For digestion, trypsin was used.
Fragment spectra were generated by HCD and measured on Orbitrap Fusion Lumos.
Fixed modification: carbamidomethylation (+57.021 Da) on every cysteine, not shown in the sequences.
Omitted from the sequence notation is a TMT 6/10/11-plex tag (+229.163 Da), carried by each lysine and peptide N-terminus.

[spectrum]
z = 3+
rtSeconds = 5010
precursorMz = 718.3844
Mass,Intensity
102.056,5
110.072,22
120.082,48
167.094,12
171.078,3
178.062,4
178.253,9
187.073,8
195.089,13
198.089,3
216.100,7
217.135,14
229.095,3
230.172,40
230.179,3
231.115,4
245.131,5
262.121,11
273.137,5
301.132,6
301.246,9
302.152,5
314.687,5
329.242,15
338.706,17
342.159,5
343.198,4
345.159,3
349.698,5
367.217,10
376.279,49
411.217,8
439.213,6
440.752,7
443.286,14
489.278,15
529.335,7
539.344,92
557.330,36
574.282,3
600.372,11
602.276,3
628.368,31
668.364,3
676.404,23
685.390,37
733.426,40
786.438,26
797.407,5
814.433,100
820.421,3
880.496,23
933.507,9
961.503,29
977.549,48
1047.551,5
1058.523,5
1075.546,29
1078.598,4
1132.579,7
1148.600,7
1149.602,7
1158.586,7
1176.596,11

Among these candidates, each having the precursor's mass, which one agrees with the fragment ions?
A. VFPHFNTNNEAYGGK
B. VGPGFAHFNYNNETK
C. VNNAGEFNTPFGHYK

Result: C, VNNAGEFNTPFGHYK. Matching the b and y ions to the spectrum gives 2 for A, 2 for B and 20 for C.

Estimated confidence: near certain, 99%
Annotated peaks: [(376.279, "y1"), (539.344, "y2"), (676.404, "y3"), (338.706, "y3^2"), (733.426, "y4"), (367.217, "y4^2"), (880.496, "y5"), (440.752, "y5^2"), (977.549, "y6"), (489.278, "y6^2"), (1078.598, "y7"), (329.242, "b1"), (443.286, "b2"), (557.330, "b3"), (628.368, "b4"), (685.390, "b5"), (814.433, "b6"), (961.503, "b7"), (1075.546, "b8"), (1176.596, "b9"), (668.364, "b5-17"), (797.407, "b6-17"), (1058.523, "b8-17"), (1158.586, "b9-18"), (301.246, "a1"), (529.335, "a3"), (600.372, "a4"), (786.438, "a6"), (933.507, "a7"), (1047.551, "a8"), (1148.600, "a9"), (167.094, "GH-28 internal"), (187.073, "GE internal"), (195.089, "GH internal"), (198.089, "NT-18 internal"), (216.100, "NT internal"), (217.135, "PF-28 internal"), (229.095, "NN internal"), (245.131, "PF internal"), (262.121, "FN internal"), (273.137, "HY-28 internal"), (301.132, "HY internal"), (302.152, "PFG internal"), (342.159, "FGH internal"), (439.213, "PFGH internal"), (602.276, "PFGHY internal"), (102.056, "immonium E"), (110.072, "immonium H"), (120.082, "immonium F"), (230.172, "whole tag"), (1149.602, "a9 M+1")]